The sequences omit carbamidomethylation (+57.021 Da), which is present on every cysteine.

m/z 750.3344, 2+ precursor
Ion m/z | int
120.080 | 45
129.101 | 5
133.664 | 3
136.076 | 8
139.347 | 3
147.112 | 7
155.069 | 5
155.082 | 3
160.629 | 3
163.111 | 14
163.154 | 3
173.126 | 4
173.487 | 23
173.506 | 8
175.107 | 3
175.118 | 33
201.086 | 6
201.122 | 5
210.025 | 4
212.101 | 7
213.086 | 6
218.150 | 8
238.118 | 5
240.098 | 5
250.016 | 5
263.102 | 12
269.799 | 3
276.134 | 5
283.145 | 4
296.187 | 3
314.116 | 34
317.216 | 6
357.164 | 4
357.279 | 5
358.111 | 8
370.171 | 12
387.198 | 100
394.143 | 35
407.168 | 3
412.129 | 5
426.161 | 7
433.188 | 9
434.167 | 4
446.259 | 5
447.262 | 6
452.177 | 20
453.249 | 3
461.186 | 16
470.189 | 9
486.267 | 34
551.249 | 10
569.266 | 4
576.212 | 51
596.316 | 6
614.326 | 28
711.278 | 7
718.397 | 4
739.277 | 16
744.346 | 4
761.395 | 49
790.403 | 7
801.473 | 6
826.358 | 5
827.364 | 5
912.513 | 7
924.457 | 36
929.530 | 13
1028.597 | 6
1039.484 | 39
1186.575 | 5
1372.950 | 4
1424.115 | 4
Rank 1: (-17.03)-QAMFDYFQVPDR [0.99]
Modified residues: cyclisation to pyroglutamate on the N-terminus | Molecular formula: C69H94N16O20S | Calculated mass: 1498.6551 Da | Mass error: -0.6 ppm | Share of listed intensity explained: 65% | Backbone bonds with an ion: 8 of 11 | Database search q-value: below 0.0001 | Source protein: N-acetyl-D-glucosamine kinase (Nagk, Q9QZ08) | Position in protein: 186-197 | Residues whose order the peaks leave open: Q1-M3, P10-D11
Assignments: 120.080 (F immonium), 136.076 (Y immonium), 155.082 (a2), 175.118 (y1), 213.086 (int. PD), 263.102 (int. FD), 276.134 (int. FQ), 314.116 (b3), 370.171 (y3-NH3), 387.198 (y3), 394.143 (int. MFD), 433.188 (a4), 461.186 (b4), 486.267 (y4), 576.212 (b5), 596.316 (y5-H2O), 614.326 (y5), 711.278 (a6), 739.277 (b6), 761.395 (y6), 924.457 (y7), 1039.484 (y8)

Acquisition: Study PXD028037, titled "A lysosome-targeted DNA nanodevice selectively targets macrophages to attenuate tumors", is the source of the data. Taxon: Mus musculus. Digestion protease: trypsin. These are HCD spectra acquired on Orbitrap Fusion Lumos.